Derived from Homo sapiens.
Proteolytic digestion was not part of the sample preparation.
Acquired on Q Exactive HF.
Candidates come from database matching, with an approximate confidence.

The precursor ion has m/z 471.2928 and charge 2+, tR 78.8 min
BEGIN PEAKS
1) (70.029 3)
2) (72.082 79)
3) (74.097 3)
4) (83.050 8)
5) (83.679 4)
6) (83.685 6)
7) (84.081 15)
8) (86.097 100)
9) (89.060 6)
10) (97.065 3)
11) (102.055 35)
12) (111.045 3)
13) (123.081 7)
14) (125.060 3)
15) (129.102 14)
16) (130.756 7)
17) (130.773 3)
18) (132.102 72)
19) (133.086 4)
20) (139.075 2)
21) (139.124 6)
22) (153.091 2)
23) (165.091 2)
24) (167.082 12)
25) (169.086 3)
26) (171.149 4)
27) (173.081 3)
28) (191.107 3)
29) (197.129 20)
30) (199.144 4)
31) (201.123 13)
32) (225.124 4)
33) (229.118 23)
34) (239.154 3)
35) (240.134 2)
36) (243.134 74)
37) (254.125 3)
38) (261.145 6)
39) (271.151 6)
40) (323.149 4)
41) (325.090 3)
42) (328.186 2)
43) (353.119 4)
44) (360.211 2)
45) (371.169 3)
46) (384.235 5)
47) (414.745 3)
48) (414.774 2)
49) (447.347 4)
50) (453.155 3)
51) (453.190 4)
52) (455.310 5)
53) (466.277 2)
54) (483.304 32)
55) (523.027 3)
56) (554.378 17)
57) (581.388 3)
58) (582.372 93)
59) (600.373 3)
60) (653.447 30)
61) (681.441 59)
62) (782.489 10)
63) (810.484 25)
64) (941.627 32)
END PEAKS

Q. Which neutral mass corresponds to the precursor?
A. Evaluating 2 × (m/z − 1.00728) gives 940.571 Da.

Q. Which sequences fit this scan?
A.
1. NRLVVVEL - almost certain

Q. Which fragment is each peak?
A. 72.08 = Imm-V, 86.10 = Imm-L/I, 102.06 = Imm-E, 132.10 = y1, 171.15 = int(VV-28), 199.14 = int(VV), 201.12 = int(VE-28), 229.12 = int(VE), 243.13 = y2-18, 254.13 = b2-17, 261.15 = y2, 271.15 = b2, 328.19 = int(VVE), 360.21 = y3, 384.24 = b3, 455.31 = a4, 466.28 = b4-17, 483.30 = b4, 554.38 = a5, 582.37 = b5, 653.45 = a6, 681.44 = b6, 782.49 = a7, 810.48 = b7

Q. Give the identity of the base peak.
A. m/z 86.097, ion Imm-L/I, the immonium ion of leucine or isoleucine.